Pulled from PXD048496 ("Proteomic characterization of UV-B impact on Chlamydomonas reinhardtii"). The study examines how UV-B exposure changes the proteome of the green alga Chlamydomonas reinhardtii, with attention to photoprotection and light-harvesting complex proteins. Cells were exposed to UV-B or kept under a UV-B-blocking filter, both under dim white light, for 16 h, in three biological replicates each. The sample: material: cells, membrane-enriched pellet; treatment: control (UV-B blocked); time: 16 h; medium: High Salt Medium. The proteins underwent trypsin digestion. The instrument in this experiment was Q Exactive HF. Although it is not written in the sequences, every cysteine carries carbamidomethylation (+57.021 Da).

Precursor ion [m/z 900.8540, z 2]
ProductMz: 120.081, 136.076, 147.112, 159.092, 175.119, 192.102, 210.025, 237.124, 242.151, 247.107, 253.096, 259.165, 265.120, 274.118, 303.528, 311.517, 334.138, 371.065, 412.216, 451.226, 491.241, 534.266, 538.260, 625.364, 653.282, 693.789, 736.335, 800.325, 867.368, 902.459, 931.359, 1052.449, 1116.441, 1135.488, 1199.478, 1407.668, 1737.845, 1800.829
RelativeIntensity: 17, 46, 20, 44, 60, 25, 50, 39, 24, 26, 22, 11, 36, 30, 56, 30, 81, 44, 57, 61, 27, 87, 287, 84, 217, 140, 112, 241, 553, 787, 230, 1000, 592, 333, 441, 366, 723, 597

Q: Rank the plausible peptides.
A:
  YTSWM[Oxidation]NAMM[Oxidation]DSFER, probable, 95%

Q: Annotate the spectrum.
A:
* 120.081 = imm. F
* 136.076 = imm. Y
* 159.092 = imm. W
* 175.119 = y1
* 237.124 = a2
* 247.107 = b2-H2O
* 265.120 = b2
* 334.138 = b3-H2O
* 451.226 = y3
* 538.260 = y4
* 653.282 = y5
* 800.325 = y6
* 867.368 = y7-CH4SO
* 931.359 = y7
* 1052.449 = y9-CH4SO
* 1116.441 = y9
* 1199.478 = y10-CH4SO

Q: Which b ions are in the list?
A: b2.

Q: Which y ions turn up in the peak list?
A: y1, y3, y4, y5, y6, y7 and y9.

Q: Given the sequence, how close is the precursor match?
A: Referenced to the computed m/z of 900.8549, the error is -1.0 ppm.

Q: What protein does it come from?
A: Pherophorin domain-containing protein (CHLRE_06g258800v5, A0A2K3DMI5), residues 874 to 887; the same sequence is also encoded elsewhere (other genes: 1).